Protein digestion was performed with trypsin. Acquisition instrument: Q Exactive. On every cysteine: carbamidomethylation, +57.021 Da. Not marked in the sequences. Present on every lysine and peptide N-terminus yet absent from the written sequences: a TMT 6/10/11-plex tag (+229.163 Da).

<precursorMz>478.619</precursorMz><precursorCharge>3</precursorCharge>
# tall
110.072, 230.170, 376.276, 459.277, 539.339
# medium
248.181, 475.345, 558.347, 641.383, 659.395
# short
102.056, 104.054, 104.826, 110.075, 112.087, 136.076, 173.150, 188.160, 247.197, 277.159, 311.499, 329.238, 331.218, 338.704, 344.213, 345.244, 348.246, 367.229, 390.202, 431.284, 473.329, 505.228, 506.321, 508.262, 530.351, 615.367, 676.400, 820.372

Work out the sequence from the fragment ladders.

Precursor (3+) at m/z 478.619: neutral mass 1432.835 Da.

Starting from water plus a proton (19.018), the y series reads from the C-terminus:
y1 376.276: +357.258 = K(+229.16)
y2 539.339: +163.063 = Y
y3 676.400: +137.061 = H
From: last y ion; to: whole peptide (MH+); difference: 757.44 = a gap that this step does not resolve

b series, N-terminal end first, starting from the mass of a proton (1.007):
b1 331.218: +330.211 = T with the terminal +229.16
b2 459.277: +128.059 = Q
b3 558.347: +99.070 = V
b4 659.395: +101.048 = T

Between the cleavages of b 659.395 and y 676.400, by the precursor mass: 99.05 = V

Spectrum assigned to TQVTVHYK (calc. 1432.844 Da).

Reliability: 99%
Explained peaks: imm H 110.072 | imm Y 136.076 | cleaved tag 230.170 | b1 331.218 | y3^2 338.704 | y1 376.276 | a2 431.284 | b2 459.277 | a3 530.351 | y2 539.339 | b3 558.347 | b4-H2O 641.383 | b4 659.395 | y3 676.400